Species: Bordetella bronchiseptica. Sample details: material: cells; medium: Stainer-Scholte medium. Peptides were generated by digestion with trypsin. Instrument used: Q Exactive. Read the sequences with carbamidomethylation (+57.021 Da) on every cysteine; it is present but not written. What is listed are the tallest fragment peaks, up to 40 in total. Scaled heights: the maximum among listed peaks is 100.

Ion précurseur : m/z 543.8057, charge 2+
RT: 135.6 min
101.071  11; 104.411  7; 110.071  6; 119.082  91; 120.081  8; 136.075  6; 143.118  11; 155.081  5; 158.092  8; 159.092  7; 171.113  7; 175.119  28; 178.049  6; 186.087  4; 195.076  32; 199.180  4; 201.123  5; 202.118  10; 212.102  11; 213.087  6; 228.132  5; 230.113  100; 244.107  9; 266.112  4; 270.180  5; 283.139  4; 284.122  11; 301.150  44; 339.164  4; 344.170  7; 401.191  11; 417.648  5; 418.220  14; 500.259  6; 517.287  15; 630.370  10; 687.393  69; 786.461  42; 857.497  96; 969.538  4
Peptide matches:
  TQAVGLVGWR	0.99
Modifications: none
Molecular formula: C49H79N15O13
Precursor mass error: -1.2 ppm
Cleavages seen: 7 of 9
From protein: Aspartate-semialdehyde dehydrogenase (asd, A0ABR4RDB9)
Position in protein: 2-11
Species: Bordetella bronchiseptica
Measured neutral mass: 1085.597 Da
Peaks accounted for: imm. Q 101.071, int(AV-CO) 143.118, y1-NH3 158.092, imm. W 159.092, int(AV) 171.113, y1 175.119, a2 202.118, b2-H2O 212.102, b2-NH3 213.087, int(AVG) 228.132, b2 230.113, int(GW) 244.107, int(VGL) 270.180, b3-H2O 283.139, b3-NH3 284.122, b3 301.150, y2-NH3 344.170, y3-NH3 401.191, y3 418.220, y4-NH3 500.259, y4 517.287, y5 630.370, y6 687.393, y7 786.461, y8 857.497